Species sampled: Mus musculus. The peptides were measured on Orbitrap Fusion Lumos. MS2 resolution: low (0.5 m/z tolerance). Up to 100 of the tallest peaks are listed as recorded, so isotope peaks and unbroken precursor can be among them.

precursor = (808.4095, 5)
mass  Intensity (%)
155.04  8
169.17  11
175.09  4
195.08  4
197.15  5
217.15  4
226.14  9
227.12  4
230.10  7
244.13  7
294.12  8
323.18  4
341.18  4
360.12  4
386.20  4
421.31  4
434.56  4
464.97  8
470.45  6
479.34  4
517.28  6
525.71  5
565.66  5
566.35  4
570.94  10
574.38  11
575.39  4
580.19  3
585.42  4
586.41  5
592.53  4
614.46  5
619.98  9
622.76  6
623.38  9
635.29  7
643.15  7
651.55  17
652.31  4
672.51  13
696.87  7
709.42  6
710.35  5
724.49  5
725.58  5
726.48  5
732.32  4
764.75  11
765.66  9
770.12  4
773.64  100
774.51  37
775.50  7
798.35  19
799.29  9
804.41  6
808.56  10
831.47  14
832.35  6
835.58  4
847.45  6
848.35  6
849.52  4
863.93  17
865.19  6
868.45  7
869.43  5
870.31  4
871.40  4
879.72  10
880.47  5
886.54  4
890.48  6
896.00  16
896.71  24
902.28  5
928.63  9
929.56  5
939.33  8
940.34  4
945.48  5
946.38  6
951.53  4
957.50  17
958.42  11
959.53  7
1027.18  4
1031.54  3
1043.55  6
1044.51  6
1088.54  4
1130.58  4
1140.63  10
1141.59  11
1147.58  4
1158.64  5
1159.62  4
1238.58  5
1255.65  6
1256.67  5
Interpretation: GPAPGPPPAGSALGGAPPVPSRPGAS(+79.97)PDPFGPPPQVPSRPNR (uncertain) or GPAPGPPPAGSALGGAPPVPS(+79.97)RPGASPDPFGPPPQVPSRPNR (uncertain)
Positional isomers that this scan does not fully resolve.
Protein's organism: Mus musculus; Observed mass: 4037.011 Da
Peak identities, assuming the first: 773.64: y14^2, 798.35: y23-98^3 or y22^3, 651.55: y12^2, 863.93: y24^3, 957.50: b12, 574.38: b7, 958.42: b12 iso1, 879.72: y16^2, 1140.63: b27-98^2, 928.63: y26^3, 226.14: b3, 155.04: b2, 868.45: b11-18, 1255.65: b16, 869.43: b11-18 iso1, 1256.67: b16 iso1, 175.09: y1, 575.39: b7 iso1, 886.54: b11, 1147.58: y10, 323.18: b4, 386.20: y3